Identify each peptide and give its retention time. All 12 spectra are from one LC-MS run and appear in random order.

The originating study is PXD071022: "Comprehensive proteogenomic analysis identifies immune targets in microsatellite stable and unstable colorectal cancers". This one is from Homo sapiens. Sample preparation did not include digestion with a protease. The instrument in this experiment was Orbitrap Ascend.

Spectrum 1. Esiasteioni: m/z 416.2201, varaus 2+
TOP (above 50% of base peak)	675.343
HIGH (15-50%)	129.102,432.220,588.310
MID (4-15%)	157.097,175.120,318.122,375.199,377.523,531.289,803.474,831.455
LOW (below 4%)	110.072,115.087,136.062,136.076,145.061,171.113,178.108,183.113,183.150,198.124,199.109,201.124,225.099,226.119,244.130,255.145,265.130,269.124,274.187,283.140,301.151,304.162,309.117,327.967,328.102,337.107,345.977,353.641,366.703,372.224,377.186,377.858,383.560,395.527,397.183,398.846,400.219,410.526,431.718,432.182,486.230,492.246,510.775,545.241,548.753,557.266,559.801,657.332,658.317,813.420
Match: GVSGVGAER [99%]
Peak labels:
675.343 → y7
432.220 → y4
129.102 → a2
588.310 → y6
531.289 → y5
175.120 → y1
157.097 → b2
375.199 → y3
244.130 → b3
283.140 → b4-H2O
301.151 → b4
145.061 → internal-SG
658.317 → y7-NH3
226.119 → b3-H2O
372.224 → a5
304.162 → y2
400.219 → b5
Elution time: 17.8 minutes

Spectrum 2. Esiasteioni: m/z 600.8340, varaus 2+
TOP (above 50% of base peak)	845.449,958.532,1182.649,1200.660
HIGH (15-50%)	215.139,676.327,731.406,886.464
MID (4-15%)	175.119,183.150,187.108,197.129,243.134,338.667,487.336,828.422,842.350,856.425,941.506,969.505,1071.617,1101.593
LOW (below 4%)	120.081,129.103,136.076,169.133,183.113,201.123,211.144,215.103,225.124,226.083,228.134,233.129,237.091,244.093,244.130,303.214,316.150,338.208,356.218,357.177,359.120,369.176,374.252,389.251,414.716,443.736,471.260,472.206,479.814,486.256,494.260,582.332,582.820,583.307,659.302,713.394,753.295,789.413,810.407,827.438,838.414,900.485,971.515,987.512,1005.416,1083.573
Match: EIINEDIAKR [99%]
Peak labels:
1200.660 → precursor
958.532 → y8
845.449 → y7
215.139 → a2
731.406 → y6
243.134 → b2
487.336 → y4
828.422 → y7-NH3
1071.617 → y9
175.119 → y1
941.506 → y8-NH3
374.252 → y3
225.124 → b2-H2O
228.134 → internal-IN
713.394 → y6-H2O
303.214 → y2
472.206 → internal-INED
471.260 → y8-NH3++
244.093 → internal-NE
827.438 → y7-H2O
356.218 → b3
338.208 → b3-H2O
359.120 → internal-NED
414.716 → y7-NH3++
226.083 → internal-NE-H2O
357.177 → internal-INE
Elution time: 44.1 minutes

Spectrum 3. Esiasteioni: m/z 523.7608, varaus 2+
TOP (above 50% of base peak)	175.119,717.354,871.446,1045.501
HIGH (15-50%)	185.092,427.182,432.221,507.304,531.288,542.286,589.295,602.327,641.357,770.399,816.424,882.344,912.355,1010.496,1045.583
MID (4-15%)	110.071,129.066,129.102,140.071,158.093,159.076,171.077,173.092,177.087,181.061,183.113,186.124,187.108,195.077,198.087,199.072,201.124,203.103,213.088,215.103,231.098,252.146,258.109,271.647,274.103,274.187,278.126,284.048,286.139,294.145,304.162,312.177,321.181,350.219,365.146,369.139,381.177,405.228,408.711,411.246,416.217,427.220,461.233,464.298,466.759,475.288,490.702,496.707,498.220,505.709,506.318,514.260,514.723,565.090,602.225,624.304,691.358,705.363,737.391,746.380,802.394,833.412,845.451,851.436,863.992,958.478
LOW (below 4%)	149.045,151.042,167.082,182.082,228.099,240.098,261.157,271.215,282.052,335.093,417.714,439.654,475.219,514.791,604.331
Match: ETVDAVQER [99%]
Peak labels:
717.354 → y6
175.119 → y1
816.424 → y7
602.327 → y5
432.221 → y3
531.288 → y4
427.182 → b4-H2O
498.220 → b5-H2O
213.088 → b2-H2O
514.260 → y4-NH3
304.162 → y2
231.098 → b2
286.139 → internal-VDA
203.103 → a2
158.093 → y1-NH3
408.711 → y7++
Elution time: 24.7 minutes

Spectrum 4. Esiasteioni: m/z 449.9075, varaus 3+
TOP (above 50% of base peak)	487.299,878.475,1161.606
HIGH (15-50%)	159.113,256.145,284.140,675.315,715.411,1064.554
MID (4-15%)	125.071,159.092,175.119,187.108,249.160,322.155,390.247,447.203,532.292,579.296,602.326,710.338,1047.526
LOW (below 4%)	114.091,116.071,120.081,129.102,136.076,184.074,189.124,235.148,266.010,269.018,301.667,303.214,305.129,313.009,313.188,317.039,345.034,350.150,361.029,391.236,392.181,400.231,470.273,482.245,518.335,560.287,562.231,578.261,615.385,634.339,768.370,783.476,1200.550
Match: SVPWYIDPSKR [99%]
Peak labels:
487.299 → y4
1161.606 → y9
878.475 → y7
159.113 → a2
284.140 → internal-PW
1064.554 → y8
256.145 → internal-PW-CO
715.411 → y6
675.315 → internal-PWYID
447.203 → internal-PWY
602.326 → y5
390.247 → y3
322.155 → internal-WY-CO
1047.526 → y8-NH3
175.119 → y1
159.092 → imm W
187.108 → b2
136.076 → imm Y
350.150 → internal-WY
303.214 → y2
560.287 → internal-PWYI
235.148 → y4-H2O++
470.273 → y4-NH3
578.261 → internal-WYID
392.181 → internal-YID
301.667 → y5++
313.188 → internal-PSK
Elution time: 74.4 minutes

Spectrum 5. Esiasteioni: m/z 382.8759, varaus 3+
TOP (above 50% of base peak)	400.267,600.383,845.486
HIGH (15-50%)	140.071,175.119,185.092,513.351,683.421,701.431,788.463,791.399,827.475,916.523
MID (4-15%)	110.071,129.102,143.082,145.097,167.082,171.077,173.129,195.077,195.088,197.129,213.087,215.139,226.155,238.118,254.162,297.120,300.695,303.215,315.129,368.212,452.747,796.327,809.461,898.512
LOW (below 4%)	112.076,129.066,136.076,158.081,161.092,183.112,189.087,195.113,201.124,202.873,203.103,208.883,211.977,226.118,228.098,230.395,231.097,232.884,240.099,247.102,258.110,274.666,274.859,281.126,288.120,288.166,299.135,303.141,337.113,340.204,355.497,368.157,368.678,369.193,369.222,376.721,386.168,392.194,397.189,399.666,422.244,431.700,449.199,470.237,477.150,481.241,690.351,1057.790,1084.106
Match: ETAGSTSIPKR [99%]
Peak labels:
400.267 → y3
845.486 → y8
600.383 → y5
701.431 → y6
788.463 → y7
916.523 → y9
175.119 → y1
513.351 → y4
683.421 → y6-H2O
827.475 → y8-H2O
898.512 → y9-H2O
300.695 → y5++
171.077 → internal-ST-H2O
213.087 → b2-H2O
173.129 → internal-SI-CO
226.155 → internal-PK
303.215 → y2
129.066 → internal-AG
161.092 → internal-ST-CO
201.124 → internal-SI
203.103 → a2
189.087 → internal-ST
183.112 → internal-SI-H2O
231.097 → b2
Elution time: 19.6 minutes

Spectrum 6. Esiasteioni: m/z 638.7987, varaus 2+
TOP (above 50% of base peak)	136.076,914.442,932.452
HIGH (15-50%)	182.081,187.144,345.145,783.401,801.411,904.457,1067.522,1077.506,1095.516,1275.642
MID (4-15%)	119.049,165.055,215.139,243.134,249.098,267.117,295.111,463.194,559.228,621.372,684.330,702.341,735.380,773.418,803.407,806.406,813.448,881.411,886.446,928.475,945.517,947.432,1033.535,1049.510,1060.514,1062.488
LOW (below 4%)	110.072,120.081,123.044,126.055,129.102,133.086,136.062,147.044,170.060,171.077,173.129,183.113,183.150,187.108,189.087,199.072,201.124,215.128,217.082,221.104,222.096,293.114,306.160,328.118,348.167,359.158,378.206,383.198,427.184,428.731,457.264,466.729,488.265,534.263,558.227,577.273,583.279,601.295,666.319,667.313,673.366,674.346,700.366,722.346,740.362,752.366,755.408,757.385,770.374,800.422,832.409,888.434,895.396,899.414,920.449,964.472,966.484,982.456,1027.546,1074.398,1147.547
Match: ESIDRTVMYY [99%]
Peak labels:
932.452 → b8
136.076 → imm Y
914.442 → b8-H2O
1095.516 → b9
345.145 → y2
801.411 → b7
182.081 → y1
1077.506 → b9-H2O
783.401 → b7-H2O
904.457 → a8
1067.522 → a9
1060.514 → y8
947.432 → y7
267.117 → internal-MY-CO
773.418 → a7
295.111 → internal-MY
684.330 → b6-H2O
702.341 → b6
199.072 → b2-H2O
1147.547 → y9
189.087 → a2
173.129 → internal-SI-CO
488.265 → internal-RTVM
601.295 → b5
201.124 → internal-SI
466.729 → b8++
832.409 → y6
217.082 → b2
583.279 → b5-H2O
674.346 → a6
183.113 → internal-SI-H2O
427.184 → b4-H2O
Elution time: 71.2 minutes

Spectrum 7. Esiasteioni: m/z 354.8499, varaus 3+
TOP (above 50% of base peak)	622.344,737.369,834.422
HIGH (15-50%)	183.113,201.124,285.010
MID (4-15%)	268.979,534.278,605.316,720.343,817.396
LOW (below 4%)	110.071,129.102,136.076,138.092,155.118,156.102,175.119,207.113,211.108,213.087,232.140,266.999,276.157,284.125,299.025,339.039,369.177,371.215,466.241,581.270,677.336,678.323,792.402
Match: EVPDAYRGR [99%]
Peak labels:
834.422 → y7
622.344 → y5
737.369 → y6
201.124 → a2
720.343 → y6-NH3
605.316 → y5-NH3
817.396 → y7-NH3
534.278 → y4-NH3
213.087 → internal-PD
232.140 → y2
136.076 → imm Y
371.215 → y3-NH3
175.119 → y1
284.125 → internal-PDA
276.157 → y4++
211.108 → b2-H2O
Elution time: 24.0 minutes

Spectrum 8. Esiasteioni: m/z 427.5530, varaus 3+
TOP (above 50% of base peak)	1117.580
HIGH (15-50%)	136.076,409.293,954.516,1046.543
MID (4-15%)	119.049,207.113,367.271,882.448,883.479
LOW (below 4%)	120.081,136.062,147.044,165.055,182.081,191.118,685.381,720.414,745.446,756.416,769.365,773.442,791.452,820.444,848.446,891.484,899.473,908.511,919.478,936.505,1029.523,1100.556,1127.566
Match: YAFLRREYY [99%]
Peak labels:
1117.580 → y8
1046.543 → y7
136.076 → imm Y
207.113 → a2
882.448 → y6-NH3
899.473 → y6
120.081 → imm F
769.365 → y5-NH3
936.505 → b7
908.511 → a7
182.081 → y1
1100.556 → y8-NH3
1029.523 → y7-NH3
919.478 → b7-NH3
Elution time: 70.6 minutes

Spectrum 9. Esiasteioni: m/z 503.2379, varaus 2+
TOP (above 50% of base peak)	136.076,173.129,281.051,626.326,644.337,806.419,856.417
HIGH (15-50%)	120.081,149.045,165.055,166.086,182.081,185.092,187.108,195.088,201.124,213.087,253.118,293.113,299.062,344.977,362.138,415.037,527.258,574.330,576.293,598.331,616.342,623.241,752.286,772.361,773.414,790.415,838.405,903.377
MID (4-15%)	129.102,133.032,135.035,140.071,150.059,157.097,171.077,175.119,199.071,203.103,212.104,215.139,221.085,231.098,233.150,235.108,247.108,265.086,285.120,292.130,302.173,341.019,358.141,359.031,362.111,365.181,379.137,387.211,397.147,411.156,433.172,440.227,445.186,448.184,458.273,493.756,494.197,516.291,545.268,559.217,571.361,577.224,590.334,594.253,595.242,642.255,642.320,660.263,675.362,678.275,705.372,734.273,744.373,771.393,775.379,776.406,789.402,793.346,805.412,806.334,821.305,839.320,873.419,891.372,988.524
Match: ETARSVPDM [98%]
Peak labels:
644.337 → b6
626.326 → b6-H2O
856.417 → b8
362.138 → y3
213.087 → b2-H2O
616.342 → a6
838.405 → b8-H2O
527.258 → b5-H2O
150.059 → y1
775.379 → y7
545.268 → b5
231.098 → b2
265.086 → y2
203.103 → a2
440.227 → b4-H2O
Likely co-fragmented peptide: GHSDPEESF, 2+, precursor 502.70. Ions: y1 166.086, b2 195.088, y2 253.118, b4 397.147, b5 494.197, b6 623.241, b7 752.286, b8 839.320
Elution time: 37.5 minutes

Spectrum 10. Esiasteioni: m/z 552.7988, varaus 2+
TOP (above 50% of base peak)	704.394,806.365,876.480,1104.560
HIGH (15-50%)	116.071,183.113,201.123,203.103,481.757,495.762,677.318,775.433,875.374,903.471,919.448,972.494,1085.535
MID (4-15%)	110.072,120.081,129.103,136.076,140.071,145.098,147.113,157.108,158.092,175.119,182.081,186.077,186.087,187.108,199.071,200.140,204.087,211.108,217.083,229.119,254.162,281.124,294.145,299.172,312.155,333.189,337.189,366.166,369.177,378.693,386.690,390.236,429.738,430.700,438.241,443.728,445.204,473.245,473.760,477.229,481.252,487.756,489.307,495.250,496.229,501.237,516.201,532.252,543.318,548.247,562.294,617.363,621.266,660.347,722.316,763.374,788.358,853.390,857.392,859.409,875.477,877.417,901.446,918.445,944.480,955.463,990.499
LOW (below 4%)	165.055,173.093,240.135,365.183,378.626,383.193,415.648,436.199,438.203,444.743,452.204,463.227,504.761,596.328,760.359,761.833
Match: EVTASQVAATK [99%]
Peak labels:
876.480 → y9
704.394 → y7
201.123 → a2
775.433 → y8
390.236 → y4
312.155 → b3-H2O
299.172 → internal-QVA
617.363 → y6
129.103 → y1-H2O
211.108 → b2-H2O
489.307 → y5
229.119 → b2
147.113 → y1
429.738 → y9-H2O++
383.193 → b4-H2O
Elution time: 28.2 minutes

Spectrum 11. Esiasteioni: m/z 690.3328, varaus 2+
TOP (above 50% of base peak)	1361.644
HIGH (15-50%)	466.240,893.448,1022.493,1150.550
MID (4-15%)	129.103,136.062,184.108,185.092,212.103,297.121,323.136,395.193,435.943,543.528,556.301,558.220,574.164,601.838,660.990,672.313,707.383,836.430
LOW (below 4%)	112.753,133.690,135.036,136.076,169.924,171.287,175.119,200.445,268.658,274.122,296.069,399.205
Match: QTQEGEQIYQR [99%]
Peak labels:
893.448 → y7
1022.493 → y8
1150.550 → y9
466.240 → y3
707.383 → y5
836.430 → y6
212.103 → b2-H2O
136.076 → imm Y
175.119 → y1
Elution time: 33.2 minutes

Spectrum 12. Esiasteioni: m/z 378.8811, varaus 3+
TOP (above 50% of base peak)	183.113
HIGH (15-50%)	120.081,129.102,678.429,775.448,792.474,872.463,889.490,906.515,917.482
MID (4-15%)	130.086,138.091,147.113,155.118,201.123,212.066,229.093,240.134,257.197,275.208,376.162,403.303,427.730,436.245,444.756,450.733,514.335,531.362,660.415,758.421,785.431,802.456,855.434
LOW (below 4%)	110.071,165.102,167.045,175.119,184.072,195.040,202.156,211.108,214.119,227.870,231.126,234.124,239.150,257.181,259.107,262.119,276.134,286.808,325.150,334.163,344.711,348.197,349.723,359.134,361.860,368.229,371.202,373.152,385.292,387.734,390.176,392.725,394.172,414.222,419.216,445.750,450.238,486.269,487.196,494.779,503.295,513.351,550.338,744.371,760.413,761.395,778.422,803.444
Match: EVNNFQKKK [99%]
Peak labels:
906.515 → y7
889.490 → y7-NH3
678.429 → y5
792.474 → y6
775.448 → y6-NH3
129.102 → y1-H2O
120.081 → imm F
130.086 → y1-NH3
201.123 → a2
147.113 → y1
257.197 → y2-H2O
531.362 → y4
275.208 → y2
229.093 → internal-NN
403.303 → y3
376.162 → internal-NNF
514.335 → y4-NH3
513.351 → y4-H2O
234.124 → internal-NF-CO
211.108 → b2-H2O
503.295 → y8++
325.150 → b3-H2O
276.134 → internal-FQ
385.292 → y3-H2O
390.176 → internal-NFQ
214.119 → internal-VN
262.119 → internal-NF
494.779 → y8-NH3++
202.156 → y3++
Elution time: 10.2 minutes